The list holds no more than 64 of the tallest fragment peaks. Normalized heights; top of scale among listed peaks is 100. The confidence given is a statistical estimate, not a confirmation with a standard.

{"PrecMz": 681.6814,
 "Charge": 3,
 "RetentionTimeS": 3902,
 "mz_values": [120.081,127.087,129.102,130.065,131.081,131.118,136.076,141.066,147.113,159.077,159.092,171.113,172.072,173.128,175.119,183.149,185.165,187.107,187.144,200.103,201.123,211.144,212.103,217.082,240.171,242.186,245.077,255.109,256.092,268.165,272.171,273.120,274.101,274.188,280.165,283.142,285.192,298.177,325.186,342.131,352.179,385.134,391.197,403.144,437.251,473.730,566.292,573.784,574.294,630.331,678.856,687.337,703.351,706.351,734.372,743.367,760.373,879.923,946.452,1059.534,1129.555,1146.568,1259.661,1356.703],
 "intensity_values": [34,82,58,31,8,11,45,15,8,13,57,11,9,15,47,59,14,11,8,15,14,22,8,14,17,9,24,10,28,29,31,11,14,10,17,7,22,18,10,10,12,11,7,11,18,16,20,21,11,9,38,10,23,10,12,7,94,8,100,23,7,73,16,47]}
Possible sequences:
  LK[Carbamyl]GTDEPISLWGHEYVR, fairly high, 90%
Modified residues: carbamylation on K2 | Calculated monoisotopic mass: 2042.0221 Da | Precursor error: +0.1 ppm | Share of listed intensity explained: 70% | Taxon: Salpingoeca rosetta | Observed mass: 2042.022 Da | Order taken from the database: L1-K2, G3-E6
Assigned peaks:
y7: 946.452
y6: 760.373
y9: 1146.568
int. PI-CO: 183.149
imm. W: 159.092
y1: 175.119
y11: 1356.703
imm. Y: 136.076
y11++: 678.856
b2-NH3: 268.165
int. GTD-H2O: 256.092
int. DE: 245.077
y5: 703.351
y8: 1059.534
b2: 285.192
int. PI: 211.144
y9++: 573.784
y4: 566.292
int. PIS: 298.177
y3: 437.251
int. PIS-H2O: 280.165
y10: 1259.661
y7++: 473.730
int. IS-CO: 173.128
int. GT-H2O: 141.066
int. GTD: 274.101
int. IS: 201.123
int. TD: 217.082
int. GT: 159.077
y5++: 352.179
y12-H2O++: 734.372
int. GTDE: 403.144
b3-NH3: 325.186
y2: 274.188
int. DEP: 342.131
y10++: 630.331
y15++: 879.923
int. GT-CO: 131.081

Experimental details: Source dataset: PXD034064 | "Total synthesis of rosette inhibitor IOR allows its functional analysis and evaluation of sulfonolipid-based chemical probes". Cleavage enzyme: trypsin.